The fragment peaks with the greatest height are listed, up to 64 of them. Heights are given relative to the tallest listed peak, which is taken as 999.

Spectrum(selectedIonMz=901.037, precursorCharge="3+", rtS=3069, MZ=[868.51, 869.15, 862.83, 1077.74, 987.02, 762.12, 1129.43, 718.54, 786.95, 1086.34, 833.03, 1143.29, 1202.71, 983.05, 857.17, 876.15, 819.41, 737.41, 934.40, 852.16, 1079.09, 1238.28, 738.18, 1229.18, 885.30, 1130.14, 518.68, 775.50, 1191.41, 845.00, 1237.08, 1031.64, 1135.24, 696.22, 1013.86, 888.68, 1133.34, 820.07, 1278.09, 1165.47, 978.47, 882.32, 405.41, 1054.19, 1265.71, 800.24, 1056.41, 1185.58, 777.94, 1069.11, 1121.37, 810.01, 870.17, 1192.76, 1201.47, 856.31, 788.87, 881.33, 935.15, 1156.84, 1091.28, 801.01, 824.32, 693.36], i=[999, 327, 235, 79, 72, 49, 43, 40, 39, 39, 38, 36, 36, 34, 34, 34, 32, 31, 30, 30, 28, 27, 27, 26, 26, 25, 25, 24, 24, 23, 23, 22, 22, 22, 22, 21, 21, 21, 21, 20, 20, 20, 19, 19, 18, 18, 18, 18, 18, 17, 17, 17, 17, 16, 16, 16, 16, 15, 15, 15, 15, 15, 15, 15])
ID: FGDIS(ph)EGEVDHSFFDSDFEDAKK
How sure: 0.80
Also possible: FGDISEGEVDHS(ph)FFDSDFEDAKK (confidence 0.20)
Too few site-determining ions to place the modification firmly.
Organism: Mus musculus
Peaks accounted for (top candidate):
y12++: 718.54
y6: 737.41
b14-H3PO4++: 775.50
y13++: 786.95
precursor-H3PO4+++: 868.51
b17++: 983.05
y17++: 987.02
y19++: 1135.24

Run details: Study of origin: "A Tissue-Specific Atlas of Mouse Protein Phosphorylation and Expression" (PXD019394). Sampled organism(s): Mus musculus. Conditions of this sample: run type: fraction series; material: testis; extract: phosphopeptides, SCX-IMAC enrichment; fraction: 10. Enzyme: trypsin. The fragmentation method was CID, and the measurements were made on LTQ Orbitrap. Fragments were measured at unit resolution, so match them within 0.5 m/z.